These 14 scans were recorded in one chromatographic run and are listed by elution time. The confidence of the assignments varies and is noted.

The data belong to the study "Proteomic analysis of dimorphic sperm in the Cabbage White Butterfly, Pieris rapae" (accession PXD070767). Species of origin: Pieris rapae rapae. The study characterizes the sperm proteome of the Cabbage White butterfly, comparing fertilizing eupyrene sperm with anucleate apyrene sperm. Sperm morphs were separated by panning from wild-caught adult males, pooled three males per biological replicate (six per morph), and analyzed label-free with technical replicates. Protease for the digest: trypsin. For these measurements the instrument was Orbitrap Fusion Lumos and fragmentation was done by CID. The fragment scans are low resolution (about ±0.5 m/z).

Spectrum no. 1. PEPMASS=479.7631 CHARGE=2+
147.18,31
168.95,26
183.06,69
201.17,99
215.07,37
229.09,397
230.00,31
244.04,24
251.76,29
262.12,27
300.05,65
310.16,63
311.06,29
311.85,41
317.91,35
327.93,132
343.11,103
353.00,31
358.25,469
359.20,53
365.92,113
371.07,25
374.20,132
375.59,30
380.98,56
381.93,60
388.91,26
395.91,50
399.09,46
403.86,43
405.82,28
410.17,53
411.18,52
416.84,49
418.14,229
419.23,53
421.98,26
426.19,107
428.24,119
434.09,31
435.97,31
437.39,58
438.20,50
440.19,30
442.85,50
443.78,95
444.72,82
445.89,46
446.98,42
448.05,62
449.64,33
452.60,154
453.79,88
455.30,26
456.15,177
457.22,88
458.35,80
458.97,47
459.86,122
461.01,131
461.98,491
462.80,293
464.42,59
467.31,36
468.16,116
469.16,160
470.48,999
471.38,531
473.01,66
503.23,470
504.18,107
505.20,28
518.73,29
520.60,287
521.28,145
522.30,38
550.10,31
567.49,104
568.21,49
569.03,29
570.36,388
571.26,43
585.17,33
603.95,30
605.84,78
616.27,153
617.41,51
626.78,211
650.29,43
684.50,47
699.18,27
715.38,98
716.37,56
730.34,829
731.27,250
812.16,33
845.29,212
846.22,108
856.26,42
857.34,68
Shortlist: {"IDNIENLK": "95%"}
Mods: none
Precursor neutral mass: 957.512 Da
Peak annotations: 147.18 [y(1)]; 201.17 [a(2)]; 229.09 [b(2)]; 343.11 [b(3)]; 365.92 [y(6)^2]; 374.20 [y(3)]; 456.15 [b(4)]; 470.48 [precursor-H2O^2]; 503.23 [y(4)]; 504.18 [y(4) 13C]; 568.21 [b(5)-NH3]; 585.17 [b(5)]; 616.27 [y(5)]; 617.41 [y(5) 13C]; 699.18 [b(6)]; 730.34 [y(6)]; 731.27 [y(6) 13C]; 845.29 [y(7)]; 846.22 [y(7) 13C]

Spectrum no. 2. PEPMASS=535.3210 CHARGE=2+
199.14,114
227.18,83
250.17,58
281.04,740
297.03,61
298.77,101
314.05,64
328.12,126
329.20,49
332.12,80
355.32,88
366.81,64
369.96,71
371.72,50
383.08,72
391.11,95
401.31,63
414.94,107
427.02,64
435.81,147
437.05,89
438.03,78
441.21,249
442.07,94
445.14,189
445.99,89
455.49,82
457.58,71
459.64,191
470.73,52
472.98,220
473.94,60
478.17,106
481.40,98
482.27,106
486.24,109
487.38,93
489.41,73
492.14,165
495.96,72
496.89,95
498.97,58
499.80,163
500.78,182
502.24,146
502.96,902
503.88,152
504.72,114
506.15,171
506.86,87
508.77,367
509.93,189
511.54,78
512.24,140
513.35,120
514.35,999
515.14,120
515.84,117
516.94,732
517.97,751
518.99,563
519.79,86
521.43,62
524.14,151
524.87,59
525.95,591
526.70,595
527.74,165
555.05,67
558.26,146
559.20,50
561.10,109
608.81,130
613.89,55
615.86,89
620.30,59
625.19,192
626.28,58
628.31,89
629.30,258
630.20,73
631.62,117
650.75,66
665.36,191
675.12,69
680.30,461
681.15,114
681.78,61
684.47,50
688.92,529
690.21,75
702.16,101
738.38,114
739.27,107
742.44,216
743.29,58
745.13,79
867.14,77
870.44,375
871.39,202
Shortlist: {"AQQIALLQGK": "99%"}
Mods: none
Precursor neutral mass: 1068.627 Da
Peak annotations: 314.05 [y(3)-H2O]; 328.12 [b(3)]; 332.12 [y(3)]; 435.81 [y(8)^2]; 441.21 [b(4)]; 442.07 [b(4) 13C]; 445.14 [y(4)]; 512.24 [b(5)]; 525.95 [precursor-H2O^2]; 558.26 [y(5)]; 559.20 [y(5) 13C]; 625.19 [b(6)]; 626.28 [b(6) 13C]; 629.30 [y(6)]; 630.20 [y(6) 13C]; 738.38 [b(7)]; 742.44 [y(7)]; 743.29 [y(7) 13C]; 870.44 [y(8)]; 871.39 [y(8) 13C]

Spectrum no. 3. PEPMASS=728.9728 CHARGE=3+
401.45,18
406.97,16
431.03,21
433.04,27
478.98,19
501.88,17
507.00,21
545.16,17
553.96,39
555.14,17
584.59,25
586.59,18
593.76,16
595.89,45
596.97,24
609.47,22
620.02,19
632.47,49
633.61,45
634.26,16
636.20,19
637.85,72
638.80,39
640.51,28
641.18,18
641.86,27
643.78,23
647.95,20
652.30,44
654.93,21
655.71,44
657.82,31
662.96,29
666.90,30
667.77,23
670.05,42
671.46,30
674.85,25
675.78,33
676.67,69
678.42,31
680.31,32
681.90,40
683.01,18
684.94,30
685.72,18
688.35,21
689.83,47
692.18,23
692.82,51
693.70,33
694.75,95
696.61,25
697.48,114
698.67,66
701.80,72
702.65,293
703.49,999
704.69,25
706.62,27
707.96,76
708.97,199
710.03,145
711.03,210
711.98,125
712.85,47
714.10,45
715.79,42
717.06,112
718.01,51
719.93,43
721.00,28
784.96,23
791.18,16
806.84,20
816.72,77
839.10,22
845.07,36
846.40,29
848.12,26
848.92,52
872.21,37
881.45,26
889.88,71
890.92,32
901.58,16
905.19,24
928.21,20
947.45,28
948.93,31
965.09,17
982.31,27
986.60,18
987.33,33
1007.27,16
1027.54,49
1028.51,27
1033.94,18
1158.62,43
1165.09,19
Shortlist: {"HGDYAC(cam)PMIIKEDTM(ox)DC(cam)L": "90%"}
Mods: carbamidomethylation on C6, oxidation on M15 and carbamidomethylation on C17
Precursor neutral mass: 2183.897 Da
Peak annotations: 1158.62 [b(10)]

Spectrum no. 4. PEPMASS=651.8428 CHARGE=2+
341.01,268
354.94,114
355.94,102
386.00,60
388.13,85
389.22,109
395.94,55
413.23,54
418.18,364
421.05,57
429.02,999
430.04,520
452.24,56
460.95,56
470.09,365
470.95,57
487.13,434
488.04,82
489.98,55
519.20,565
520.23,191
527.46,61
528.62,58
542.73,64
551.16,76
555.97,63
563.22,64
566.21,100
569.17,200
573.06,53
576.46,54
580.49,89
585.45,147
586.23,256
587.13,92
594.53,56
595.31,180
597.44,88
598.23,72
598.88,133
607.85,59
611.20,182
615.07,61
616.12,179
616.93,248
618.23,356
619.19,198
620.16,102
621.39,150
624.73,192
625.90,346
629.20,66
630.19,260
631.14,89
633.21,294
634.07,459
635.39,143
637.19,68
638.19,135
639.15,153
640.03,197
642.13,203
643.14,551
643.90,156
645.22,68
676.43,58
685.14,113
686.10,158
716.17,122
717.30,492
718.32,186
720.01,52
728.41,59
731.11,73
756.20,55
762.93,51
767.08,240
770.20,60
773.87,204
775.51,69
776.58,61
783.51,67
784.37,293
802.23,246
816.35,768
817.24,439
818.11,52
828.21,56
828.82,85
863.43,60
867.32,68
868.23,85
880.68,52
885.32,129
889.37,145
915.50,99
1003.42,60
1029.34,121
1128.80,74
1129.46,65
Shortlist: {"TGDNVVVVTGWR": "99%"}
Mods: none
Precursor neutral mass: 1301.671 Da
Peak annotations: 388.13 [b(4)]; 418.18 [y(3)]; 470.09 [b(5)-NH3]; 470.95 [b(5)-NH3 13C]; 487.13 [b(5)]; 488.04 [b(5) 13C]; 519.20 [y(4)]; 520.23 [y(4) 13C]; 569.17 [b(6)-NH3]; 586.23 [b(6)]; 587.13 [b(6) 13C]; 618.23 [y(5)]; 643.14 [precursor-H2O^2]; 717.30 [y(6)]; 718.32 [y(6) 13C]; 784.37 [b(8)]; 816.35 [y(7)]; 817.24 [y(7) 13C]; 867.32 [b(9)-H2O]; 885.32 [b(9)]; 915.50 [y(8)]

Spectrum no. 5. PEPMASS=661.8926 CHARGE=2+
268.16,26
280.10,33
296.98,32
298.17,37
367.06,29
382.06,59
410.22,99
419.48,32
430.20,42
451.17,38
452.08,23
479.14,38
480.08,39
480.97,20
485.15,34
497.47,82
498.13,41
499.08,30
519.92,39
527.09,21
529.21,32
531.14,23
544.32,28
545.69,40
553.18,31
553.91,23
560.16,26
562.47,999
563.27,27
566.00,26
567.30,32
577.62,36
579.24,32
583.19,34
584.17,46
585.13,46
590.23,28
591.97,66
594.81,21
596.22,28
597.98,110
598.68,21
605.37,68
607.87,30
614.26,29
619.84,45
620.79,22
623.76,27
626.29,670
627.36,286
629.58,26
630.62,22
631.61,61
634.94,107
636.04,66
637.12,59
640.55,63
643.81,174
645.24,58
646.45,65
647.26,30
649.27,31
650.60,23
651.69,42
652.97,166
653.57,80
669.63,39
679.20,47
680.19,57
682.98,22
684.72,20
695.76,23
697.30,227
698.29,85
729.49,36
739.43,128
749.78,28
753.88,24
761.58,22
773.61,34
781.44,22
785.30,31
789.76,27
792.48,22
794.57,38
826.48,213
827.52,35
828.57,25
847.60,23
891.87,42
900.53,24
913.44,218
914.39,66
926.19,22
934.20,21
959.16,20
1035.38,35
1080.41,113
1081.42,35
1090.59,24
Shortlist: {"AGAPISSIPVAAIR": "99%"}
Mods: none
Precursor neutral mass: 1321.771 Da
Peak annotations: 410.22 [b(5)]; 430.20 [y(4)]; 479.14 [b(6)-H2O]; 529.21 [y(5)]; 562.47 [y(11)^2]; 584.17 [b(7)]; 597.98 [y(12)^2]; 626.29 [y(6)]; 627.36 [y(6) 13C]; 652.97 [precursor-H2O^2]; 697.30 [b(8)]; 698.29 [b(8) 13C]; 739.43 [y(7)]; 826.48 [y(8)]; 827.52 [y(8) 13C]; 913.44 [y(9)]; 914.39 [y(9) 13C]

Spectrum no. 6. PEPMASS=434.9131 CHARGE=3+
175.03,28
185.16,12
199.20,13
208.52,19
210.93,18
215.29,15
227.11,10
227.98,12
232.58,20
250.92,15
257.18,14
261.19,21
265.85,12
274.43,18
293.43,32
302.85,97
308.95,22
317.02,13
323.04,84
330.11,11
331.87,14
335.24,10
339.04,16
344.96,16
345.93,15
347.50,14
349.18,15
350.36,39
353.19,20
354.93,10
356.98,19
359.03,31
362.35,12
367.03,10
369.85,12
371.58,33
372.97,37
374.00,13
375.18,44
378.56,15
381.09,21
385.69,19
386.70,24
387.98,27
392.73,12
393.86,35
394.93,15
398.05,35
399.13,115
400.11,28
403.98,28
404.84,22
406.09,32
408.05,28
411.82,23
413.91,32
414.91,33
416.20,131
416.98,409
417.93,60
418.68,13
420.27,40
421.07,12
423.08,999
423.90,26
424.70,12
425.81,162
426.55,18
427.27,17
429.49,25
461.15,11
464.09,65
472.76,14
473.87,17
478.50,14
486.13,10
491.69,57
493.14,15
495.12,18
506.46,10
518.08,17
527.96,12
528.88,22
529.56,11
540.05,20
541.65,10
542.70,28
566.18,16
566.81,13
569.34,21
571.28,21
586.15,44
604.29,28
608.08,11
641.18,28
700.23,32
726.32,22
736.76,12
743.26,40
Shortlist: {"LEETLLSTLQR": "80%"}
Precursor neutral mass: 1301.717 Da
Peak annotations: 175.03 [y(1)]; 302.85 [y(5)^2 or y(2)]; 399.13 [y(3)-NH3]; 400.11 [y(3)-NH3 13C]; 416.20 [y(3)]; 604.29 [y(5)]

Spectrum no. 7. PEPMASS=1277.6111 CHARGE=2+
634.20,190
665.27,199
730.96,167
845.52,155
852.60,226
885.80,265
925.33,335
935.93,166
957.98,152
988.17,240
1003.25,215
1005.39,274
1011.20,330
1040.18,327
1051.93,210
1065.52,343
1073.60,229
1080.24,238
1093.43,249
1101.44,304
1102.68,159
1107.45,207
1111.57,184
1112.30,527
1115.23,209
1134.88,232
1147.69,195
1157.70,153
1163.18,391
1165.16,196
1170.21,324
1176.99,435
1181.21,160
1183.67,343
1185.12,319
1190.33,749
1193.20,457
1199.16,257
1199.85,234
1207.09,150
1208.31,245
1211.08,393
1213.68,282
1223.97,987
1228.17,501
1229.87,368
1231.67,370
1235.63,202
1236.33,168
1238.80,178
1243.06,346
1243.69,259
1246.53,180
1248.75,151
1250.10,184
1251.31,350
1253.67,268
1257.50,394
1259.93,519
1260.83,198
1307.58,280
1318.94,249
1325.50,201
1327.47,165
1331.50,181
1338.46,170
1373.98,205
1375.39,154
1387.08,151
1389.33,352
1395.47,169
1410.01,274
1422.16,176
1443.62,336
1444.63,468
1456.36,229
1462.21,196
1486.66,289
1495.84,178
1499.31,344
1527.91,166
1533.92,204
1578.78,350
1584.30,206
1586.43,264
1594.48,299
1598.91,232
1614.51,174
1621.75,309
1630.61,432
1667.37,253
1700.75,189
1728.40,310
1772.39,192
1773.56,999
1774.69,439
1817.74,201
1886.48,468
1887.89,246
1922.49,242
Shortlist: {"LGVTGQLLGETC(cam)TIADANSTGC(cam)STK": "90%"}
Mods: carbamidomethylation on C12 and carbamidomethylation on C22
Precursor neutral mass: 2553.208 Da
Peak annotations: 925.33 [y(9)]; 1040.18 [y(10)]; 1093.43 [y(11)-H2O]; 1111.57 [y(11)]; 1307.58 [y(13)-H2O]; 1325.50 [y(13)]; 1443.62 [b(14)]; 1700.75 [b(17)]

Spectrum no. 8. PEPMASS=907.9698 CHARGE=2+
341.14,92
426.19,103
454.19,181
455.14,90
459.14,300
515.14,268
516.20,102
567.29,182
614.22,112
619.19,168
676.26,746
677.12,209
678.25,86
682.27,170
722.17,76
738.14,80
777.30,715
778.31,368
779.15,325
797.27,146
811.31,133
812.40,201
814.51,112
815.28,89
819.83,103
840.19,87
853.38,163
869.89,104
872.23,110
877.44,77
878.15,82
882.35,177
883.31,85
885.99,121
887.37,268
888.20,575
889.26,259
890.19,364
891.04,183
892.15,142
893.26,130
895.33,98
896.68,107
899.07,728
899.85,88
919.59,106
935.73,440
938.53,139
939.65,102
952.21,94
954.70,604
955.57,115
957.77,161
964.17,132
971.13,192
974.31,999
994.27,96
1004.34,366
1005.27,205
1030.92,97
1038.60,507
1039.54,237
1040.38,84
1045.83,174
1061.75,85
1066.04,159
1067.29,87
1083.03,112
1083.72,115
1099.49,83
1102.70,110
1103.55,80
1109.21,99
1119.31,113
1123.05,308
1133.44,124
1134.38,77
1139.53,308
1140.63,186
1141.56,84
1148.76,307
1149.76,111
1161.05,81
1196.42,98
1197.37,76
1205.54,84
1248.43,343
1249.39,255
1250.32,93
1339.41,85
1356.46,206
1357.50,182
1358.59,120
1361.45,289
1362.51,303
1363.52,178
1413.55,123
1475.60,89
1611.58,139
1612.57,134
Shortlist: {"GVALIIDEVQTGC(cam)GPTGK": "99%"}
Mods: carbamidomethylation on C13
Precursor neutral mass: 1813.925 Da
Peak annotations: 341.14 [b(4)]; 426.19 [a(5)]; 454.19 [b(5)]; 459.14 [y(5)]; 567.29 [b(6)]; 619.19 [y(6)]; 676.26 [y(7)]; 677.12 [y(7) 13C]; 682.27 [b(7)]; 738.14 [y(14)^2]; 777.30 [y(8)]; 778.31 [y(8) 13C]; 811.31 [b(8)]; 899.07 [precursor-H2O^2]; 1004.34 [y(10)]; 1005.27 [y(10) 13C]; 1038.60 [b(10)]; 1039.54 [b(10) 13C]; 1133.44 [y(11)]; 1134.38 [y(11) 13C]; 1139.53 [b(11)]; 1140.63 [b(11) 13C]; 1248.43 [y(12)]; 1249.39 [y(12) 13C]; 1361.45 [y(13)]; 1362.51 [y(13) 13C]; 1413.55 [b(14)]

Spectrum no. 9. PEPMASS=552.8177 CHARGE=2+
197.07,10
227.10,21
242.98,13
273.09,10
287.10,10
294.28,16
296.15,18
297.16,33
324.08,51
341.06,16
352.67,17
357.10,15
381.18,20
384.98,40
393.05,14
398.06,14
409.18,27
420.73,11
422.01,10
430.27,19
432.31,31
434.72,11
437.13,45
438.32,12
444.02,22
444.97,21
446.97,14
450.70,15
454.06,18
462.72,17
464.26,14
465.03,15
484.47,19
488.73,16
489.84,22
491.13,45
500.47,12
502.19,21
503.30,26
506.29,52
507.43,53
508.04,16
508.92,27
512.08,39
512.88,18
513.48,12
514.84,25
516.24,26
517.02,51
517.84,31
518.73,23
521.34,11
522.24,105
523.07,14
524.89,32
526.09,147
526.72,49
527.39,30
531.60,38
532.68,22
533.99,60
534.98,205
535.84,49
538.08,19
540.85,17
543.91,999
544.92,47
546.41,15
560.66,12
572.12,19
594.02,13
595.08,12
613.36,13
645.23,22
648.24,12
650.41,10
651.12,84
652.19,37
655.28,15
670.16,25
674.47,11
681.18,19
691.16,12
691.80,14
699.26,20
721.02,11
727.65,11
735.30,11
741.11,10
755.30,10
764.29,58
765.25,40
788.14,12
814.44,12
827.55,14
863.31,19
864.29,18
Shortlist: {"QLVLEEVFK": "99%"}
Mods: none
Precursor neutral mass: 1103.621 Da
Peak annotations: 324.08 [b(3)-NH3]; 437.13 [b(4)-NH3]; 438.32 [b(4)-NH3 13C]; 522.24 [y(4)]; 523.07 [y(4) 13C]; 543.91 [precursor-H2O^2]; 651.12 [y(5)]; 652.19 [y(5) 13C]; 764.29 [y(6)]

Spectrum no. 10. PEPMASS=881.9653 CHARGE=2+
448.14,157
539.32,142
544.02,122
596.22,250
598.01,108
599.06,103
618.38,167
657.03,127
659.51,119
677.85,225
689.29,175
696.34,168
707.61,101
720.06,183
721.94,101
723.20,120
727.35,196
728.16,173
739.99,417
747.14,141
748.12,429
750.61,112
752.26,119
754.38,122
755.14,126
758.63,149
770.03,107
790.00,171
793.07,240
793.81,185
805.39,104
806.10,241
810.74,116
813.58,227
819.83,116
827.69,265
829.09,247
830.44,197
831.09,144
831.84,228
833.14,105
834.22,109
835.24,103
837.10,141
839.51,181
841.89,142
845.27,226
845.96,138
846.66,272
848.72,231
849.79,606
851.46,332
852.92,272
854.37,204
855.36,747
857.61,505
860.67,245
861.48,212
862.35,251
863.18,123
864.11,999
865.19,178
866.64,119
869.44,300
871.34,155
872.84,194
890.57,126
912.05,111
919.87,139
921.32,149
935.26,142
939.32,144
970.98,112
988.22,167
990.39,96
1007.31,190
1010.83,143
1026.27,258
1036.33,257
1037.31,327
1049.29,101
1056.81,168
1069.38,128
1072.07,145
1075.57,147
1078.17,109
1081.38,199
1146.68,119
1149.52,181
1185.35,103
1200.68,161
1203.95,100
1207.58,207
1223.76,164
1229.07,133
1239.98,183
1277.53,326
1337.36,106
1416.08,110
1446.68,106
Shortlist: {"SIDAVAGITESTGLMAVK": "90%"}
Mods: none
Precursor neutral mass: 1761.916 Da
Peak annotations: 448.14 [y(4)]; 596.22 [b(7)-H2O]; 618.38 [y(6)]; 727.35 [b(8)]; 806.10 [y(8)]; 872.84 [precursor-H2O^2]; 935.26 [y(9)]; 939.32 [b(10)-H2O]; 1026.27 [b(11)-H2O]; 1036.33 [y(10)]; 1149.52 [y(11)]; 1277.53 [y(13)]; 1446.68 [b(15)]

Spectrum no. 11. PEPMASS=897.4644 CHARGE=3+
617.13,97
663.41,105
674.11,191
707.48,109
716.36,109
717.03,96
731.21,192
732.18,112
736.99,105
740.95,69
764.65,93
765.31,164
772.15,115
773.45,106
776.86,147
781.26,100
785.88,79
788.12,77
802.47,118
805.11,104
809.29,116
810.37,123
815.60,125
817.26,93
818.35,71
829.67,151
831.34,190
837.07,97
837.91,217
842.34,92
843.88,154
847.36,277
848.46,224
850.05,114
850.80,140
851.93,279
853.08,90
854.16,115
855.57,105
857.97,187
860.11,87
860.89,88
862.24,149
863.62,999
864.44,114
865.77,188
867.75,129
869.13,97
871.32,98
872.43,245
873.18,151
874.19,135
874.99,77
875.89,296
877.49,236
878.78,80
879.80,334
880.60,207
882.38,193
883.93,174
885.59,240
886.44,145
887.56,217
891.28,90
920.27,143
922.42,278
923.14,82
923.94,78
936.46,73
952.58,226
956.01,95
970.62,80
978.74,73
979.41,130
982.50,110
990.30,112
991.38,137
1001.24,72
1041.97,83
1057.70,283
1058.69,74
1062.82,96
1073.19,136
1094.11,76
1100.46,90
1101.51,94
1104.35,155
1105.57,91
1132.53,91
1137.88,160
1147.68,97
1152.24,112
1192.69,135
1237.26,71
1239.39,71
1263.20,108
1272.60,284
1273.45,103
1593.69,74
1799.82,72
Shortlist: {"TLYISGVLGLDQQAQLVC(cam)GGAEAQAK": "90%"}
Mods: carbamidomethylation on C18
Precursor neutral mass: 2689.371 Da
Peak annotations: 617.13 [y(6)]; 674.11 [y(7)]; 731.21 [y(8)]; 732.18 [y(8) 13C]; 847.36 [b(8)]; 850.80 [b(16)^2]; 891.28 [y(9)]; 922.42 [y(18)^2]; 978.74 [y(19)^2]; 990.30 [y(10)]; 1073.19 [b(21)^2]; 1100.46 [y(22)^2]; 1132.53 [b(11)]; 1237.26 [b(24)^2]; 1272.60 [b(25)^2]; 1799.82 [b(17)]

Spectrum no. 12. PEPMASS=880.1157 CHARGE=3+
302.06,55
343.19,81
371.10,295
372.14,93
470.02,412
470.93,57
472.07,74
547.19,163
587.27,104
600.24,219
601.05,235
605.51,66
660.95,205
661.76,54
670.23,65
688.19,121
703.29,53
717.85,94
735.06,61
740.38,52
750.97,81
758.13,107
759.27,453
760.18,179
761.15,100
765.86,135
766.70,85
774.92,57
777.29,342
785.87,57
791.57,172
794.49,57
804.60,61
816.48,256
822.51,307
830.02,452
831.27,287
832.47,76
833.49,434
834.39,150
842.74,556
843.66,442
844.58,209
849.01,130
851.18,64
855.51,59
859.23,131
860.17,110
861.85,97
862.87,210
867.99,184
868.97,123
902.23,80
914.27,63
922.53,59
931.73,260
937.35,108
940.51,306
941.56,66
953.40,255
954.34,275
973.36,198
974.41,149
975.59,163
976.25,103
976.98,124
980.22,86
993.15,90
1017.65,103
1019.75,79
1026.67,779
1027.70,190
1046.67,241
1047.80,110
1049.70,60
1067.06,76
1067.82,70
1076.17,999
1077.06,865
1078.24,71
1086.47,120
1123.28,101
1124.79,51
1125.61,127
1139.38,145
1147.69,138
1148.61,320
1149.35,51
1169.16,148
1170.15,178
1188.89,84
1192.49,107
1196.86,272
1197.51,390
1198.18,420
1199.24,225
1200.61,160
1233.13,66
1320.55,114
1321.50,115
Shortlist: {"(ac)-MQSVVTYEKPLPHLTLPDWDAR": "99%"}
Mods: acetylation on the N-terminus
Precursor neutral mass: 2637.325 Da
Peak annotations: 302.06 [b(2)]; 343.19 [y(3)-H2O]; 371.10 [b(3)-H2O]; 372.14 [b(3)-H2O 13C]; 547.19 [y(4)]; 587.27 [b(5)]; 660.95 [y(11)^2]; 670.23 [b(6)-H2O]; 688.19 [b(6)]; 717.85 [y(12)^2 or y(18)^3]; 750.97 [y(19)^3]; 759.27 [y(6)]; 760.18 [y(6) 13C]; 765.86 [y(13)^2]; 777.29 [b(13)^2]; 822.51 [y(21)^3 or b(21)^3]; 830.02 [y(14)^2]; 833.49 [b(14)^2]; 855.51 [y(7)-NH3]; 931.73 [b(16)-H2O^2]; 940.51 [b(16)^2]; 973.36 [y(8)]; 974.41 [y(8) 13C]; 976.25 [y(16)^2]; 980.22 [b(17)-H2O^2 or b(8)]; 1026.67 [y(17)^2]; 1046.67 [b(18)^2]; 1067.06 [y(18)-H2O^2]; 1076.17 [y(18)^2]; 1086.47 [y(9)]; 1125.61 [y(19)^2]; 1169.16 [y(20)^2]; 1197.51 [b(20)^2]; 1320.55 [y(11)]; 1321.50 [y(11) 13C]

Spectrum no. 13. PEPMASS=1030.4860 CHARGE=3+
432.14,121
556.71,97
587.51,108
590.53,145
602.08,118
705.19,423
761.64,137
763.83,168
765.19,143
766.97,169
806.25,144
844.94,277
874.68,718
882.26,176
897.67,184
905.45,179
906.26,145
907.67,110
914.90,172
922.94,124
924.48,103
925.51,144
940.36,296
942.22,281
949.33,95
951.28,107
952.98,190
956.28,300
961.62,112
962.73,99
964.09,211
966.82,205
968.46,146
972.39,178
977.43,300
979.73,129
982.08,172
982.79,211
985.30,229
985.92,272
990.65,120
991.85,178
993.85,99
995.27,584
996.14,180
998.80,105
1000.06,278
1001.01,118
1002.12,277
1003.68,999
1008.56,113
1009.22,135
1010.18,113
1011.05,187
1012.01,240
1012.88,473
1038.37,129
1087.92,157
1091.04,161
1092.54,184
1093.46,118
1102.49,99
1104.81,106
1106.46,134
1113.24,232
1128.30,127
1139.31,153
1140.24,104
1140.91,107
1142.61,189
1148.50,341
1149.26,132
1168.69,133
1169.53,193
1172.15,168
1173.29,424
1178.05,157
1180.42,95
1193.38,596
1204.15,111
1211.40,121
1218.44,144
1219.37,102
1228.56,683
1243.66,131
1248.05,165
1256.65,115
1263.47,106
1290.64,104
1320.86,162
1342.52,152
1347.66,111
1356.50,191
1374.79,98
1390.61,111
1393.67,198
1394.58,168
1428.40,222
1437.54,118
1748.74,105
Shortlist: {"THAVDLPNIAM(ox)YPPFEDAWVTSWGAER": "90%"}
Mods: oxidation on M11
Precursor neutral mass: 3088.436 Da
Peak annotations: 432.14 [y(4)]; 590.53 [b(11)^2]; 705.19 [y(6)]; 806.25 [y(7)]; 874.68 [y(15)^2]; 905.45 [y(8)]; 956.28 [y(16)^2]; 961.62 [b(9)]; 1000.06 [b(18)^2]; 1142.61 [b(20)^2]; 1193.38 [b(21)^2]; 1342.52 [b(12)]; 1390.61 [y(24)^2]; 1393.67 [b(25)^2]

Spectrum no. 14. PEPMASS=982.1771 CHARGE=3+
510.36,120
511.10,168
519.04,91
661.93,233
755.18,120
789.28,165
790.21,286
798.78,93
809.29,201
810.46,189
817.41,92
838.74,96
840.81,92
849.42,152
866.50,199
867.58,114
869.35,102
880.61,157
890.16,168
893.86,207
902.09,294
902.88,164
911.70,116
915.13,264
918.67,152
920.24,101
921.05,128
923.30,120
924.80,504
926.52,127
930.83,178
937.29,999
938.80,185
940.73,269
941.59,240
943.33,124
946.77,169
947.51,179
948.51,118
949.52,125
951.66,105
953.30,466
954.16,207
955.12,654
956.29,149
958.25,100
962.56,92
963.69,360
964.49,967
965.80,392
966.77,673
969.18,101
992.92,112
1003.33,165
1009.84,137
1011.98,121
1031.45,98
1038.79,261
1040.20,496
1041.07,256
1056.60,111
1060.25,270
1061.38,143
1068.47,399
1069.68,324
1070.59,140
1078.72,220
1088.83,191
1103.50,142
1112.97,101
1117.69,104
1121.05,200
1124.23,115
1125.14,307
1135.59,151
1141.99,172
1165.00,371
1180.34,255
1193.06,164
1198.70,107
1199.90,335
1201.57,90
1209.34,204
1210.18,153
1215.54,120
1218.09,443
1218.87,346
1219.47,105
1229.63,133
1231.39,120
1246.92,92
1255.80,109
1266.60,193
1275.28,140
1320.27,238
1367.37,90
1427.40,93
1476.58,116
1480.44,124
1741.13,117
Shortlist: {"GIILIGEIGGNAEELASEYLIQNNTGQK": "90%"}
Mods: none
Precursor neutral mass: 2943.509 Da
Peak annotations: 510.36 [b(5)]; 789.28 [y(7)]; 790.21 [y(14)^2]; 866.50 [b(9)]; 867.58 [b(9) 13C]; 965.80 [b(19)^2]; 1040.20 [y(19)^2]; 1068.47 [y(20)^2]; 1078.72 [b(21)^2]; 1125.14 [y(21)^2]; 1199.90 [b(23)^2]; 1218.09 [y(23)^2]